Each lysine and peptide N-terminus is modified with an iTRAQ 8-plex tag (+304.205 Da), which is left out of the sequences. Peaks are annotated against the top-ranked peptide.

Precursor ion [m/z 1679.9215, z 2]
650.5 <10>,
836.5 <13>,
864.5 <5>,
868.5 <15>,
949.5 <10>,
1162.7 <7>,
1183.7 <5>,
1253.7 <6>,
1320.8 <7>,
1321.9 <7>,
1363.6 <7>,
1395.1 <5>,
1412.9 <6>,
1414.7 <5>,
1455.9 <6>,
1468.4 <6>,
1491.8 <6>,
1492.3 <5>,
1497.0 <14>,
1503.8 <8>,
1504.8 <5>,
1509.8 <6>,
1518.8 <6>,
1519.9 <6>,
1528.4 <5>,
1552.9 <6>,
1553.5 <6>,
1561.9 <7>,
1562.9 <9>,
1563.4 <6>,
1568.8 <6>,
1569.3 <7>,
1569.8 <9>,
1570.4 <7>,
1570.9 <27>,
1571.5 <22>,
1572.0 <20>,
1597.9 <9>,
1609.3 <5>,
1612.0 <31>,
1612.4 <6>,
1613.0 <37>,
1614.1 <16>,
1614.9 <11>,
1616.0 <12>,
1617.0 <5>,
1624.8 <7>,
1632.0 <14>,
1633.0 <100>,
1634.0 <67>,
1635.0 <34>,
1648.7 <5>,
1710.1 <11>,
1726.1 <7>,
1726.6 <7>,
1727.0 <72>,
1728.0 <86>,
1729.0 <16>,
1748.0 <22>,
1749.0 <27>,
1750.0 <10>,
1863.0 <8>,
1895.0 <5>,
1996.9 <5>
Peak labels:
y3 +AQK	650.5
y5 +GE	836.5
y6 +L	949.5
y8 +NV	1162.7
y10 +SA	1320.8
y13 +PSQ	1633.0
y14 +D	1748.0
y15 +D	1863.0
b5	864.5
b8 +SLK	1497.0
b9 +D	1612.0
b10 +D	1727.0
y12-17	1518.8
b10-17	1710.1
y10 13C	1321.9
y12-17 13C	1519.9
y13 13C	1634.0
b10 13C	1728.0
y14 13C	1749.0
Putative peptide: NGFIQSLKDDPSQSANVLGEAQK
Certainty: 90%
Could also be: none
Precursor mass error: -0.4 ppm
Bond coverage: 9 of 22
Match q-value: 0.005
Taxon: Staphylococcus aureus

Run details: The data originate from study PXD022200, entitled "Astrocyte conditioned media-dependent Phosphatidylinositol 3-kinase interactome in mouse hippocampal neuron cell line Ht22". The sample was obtained from Mus musculus. Sample conditions: strain: Ht22; material: cells; extract: PI3K p85 immunoprecipitate; mixed channels: astrocyte conditioned media x3, cell-free media x3, blocking-peptide negative control. The protein sample was treated with trypsin for digestion. Fragmentation was carried out by CID, with Orbitrap Fusion as the instrument. Fragment masses are of low resolution, good to about 0.5 m/z.